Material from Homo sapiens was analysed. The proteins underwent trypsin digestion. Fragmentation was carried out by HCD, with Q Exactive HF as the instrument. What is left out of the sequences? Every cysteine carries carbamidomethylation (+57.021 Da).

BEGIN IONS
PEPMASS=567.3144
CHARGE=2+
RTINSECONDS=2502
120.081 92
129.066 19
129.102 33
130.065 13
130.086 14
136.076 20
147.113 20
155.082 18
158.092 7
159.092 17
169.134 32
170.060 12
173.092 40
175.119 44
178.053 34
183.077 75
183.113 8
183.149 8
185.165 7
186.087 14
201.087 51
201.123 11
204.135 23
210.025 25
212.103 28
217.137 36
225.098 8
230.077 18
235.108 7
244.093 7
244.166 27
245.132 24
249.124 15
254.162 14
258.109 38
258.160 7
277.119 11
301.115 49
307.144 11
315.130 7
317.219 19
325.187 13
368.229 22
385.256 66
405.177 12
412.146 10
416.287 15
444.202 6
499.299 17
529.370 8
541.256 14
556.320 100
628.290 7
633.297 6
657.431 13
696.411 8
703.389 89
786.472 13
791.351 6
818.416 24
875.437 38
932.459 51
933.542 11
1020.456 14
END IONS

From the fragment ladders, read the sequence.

The precursor at m/z 567.3144 with charge 2+ has a neutral mass of 1132.614 Da.

The y series is read from the C-terminus and starts from water plus a proton (19.018):
y1 147.113: +128.095 = K
y2 204.135: +57.022 = G
y3 317.219: +113.084 = L/I
y4 416.287: +99.068 = V
y5 529.370: +113.083 = L/I
y6 657.431: +128.061 = Q
y7 786.472: +129.041 = E
y8 933.542: +147.070 = F
Step from the final y ion to the whole peptide (MH+): 200.08 = a gap that may be A + E (this step gives no order)

Putting the steps together: <200.08>FEQLVLGK. This is not a full sequence. L = Leu or Ile.

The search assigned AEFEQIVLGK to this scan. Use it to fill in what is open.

AE accounts for the 200.08 gap (calc. 200.080).
Calculated mass 1132.613 Da; observed 1132.614 Da.

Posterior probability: 99%
Matched peaks: 147.113 [y1 +K], 204.135 [y2 +G], 317.219 [y3 +L], 416.287 [y4 +V], 529.370 [y5 +I], 657.431 [y6 +Q], 786.472 [y7 +E], 933.542 [y8 +F], 201.087 [b2 +AE], 129.102 [y1-H2O], 130.086 [y1-NH3], 183.077 [b2-H2O], 173.092 [a2], 405.177 [internal FEQ], 120.081 [imm. F]
Further peaks fit a co-eluting peptide: LMIPNITQYSPHCK/3 at m/z 567.95, with 245.132 [b2], 307.144 [y2], 444.202 [y3], 541.256 [y4], 628.290 [y5], 791.351 [y6], 1020.456 [y8]